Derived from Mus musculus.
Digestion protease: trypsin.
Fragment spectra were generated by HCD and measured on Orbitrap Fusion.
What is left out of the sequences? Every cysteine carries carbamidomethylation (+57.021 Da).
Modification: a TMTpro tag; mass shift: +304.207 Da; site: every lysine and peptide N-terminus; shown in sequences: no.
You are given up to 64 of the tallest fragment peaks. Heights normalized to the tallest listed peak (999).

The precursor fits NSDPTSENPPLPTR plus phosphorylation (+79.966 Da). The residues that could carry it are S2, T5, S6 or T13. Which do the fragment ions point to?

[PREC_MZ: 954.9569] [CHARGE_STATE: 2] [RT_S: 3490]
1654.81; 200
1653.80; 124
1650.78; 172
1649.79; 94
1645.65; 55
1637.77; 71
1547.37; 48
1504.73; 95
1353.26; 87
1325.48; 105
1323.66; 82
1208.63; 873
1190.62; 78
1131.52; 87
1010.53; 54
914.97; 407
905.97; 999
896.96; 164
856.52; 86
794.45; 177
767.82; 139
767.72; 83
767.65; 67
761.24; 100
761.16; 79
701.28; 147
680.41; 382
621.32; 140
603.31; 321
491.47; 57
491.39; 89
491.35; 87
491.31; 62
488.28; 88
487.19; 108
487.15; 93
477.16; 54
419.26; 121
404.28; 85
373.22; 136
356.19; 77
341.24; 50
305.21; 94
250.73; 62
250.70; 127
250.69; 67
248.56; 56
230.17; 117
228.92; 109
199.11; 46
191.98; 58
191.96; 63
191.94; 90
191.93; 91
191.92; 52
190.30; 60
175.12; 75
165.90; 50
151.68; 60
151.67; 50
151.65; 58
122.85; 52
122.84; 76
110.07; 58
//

Ion evidence (b3 at 701.28, y11 at 1208.63 and y12 at 1323.66) fits S2, not T5. Localization to S2 is in line with b3 at 701.28, y11 at 1208.63 and y12 at 1323.66; localization to S6 is not. y6 at 680.41, y7 at 794.45 and y11 at 1208.63: consistent with S2, not with T13. Site: S2. Peptide: NS(ph)DPTSENPPLPTR.

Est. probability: 99%
Assigned peaks: 175.12 y1; 373.22 y3; 680.41 y6; 794.45 y7; 1010.53 y9; 1208.63 y11; 1323.66 y12; 419.26 b1; 701.28 b3; 356.19 y3-NH3; 1190.62 y11-H2O; 488.28 b2-H3PO4; 603.31 b3-H3PO4; 1131.52 b8-H3PO4; 905.97 precursor-H3PO4++; 199.11 int. PT; 305.21 cleaved tag